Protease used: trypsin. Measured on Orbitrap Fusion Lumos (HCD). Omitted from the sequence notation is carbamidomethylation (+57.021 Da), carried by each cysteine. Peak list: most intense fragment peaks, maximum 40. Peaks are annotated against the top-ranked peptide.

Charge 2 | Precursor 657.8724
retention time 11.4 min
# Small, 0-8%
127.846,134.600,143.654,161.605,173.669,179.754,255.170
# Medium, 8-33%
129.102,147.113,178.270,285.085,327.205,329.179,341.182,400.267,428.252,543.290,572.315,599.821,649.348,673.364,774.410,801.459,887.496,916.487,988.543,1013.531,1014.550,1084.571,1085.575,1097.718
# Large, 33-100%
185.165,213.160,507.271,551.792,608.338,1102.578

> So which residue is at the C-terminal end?
Residue: lysine (K).

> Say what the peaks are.
147.11 [y1 +K], 774.41 [y6], 887.50 [y7 +L], 988.54 [y8 +T], 1102.58 [y9 +N], 551.79 [y9 2+], 608.34 [y10 2+ +L], 213.16 [b2 +VL], 327.21 [b3 +N], 428.25 [b4 +T], 129.10 [y1-H2O], 1084.57 [y9-H2O], 543.29 [y9-NH3 2+], 599.82 [y10-NH3 2+], 185.17 [a2]

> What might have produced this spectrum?
#1 VLNTLNQQEKK | 99%

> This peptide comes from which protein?
Golgi-specific brefeldin A-resistance guanine nucleotide exchange factor 1 (Gbf1, Q6DFZ1), residues 596 to 606.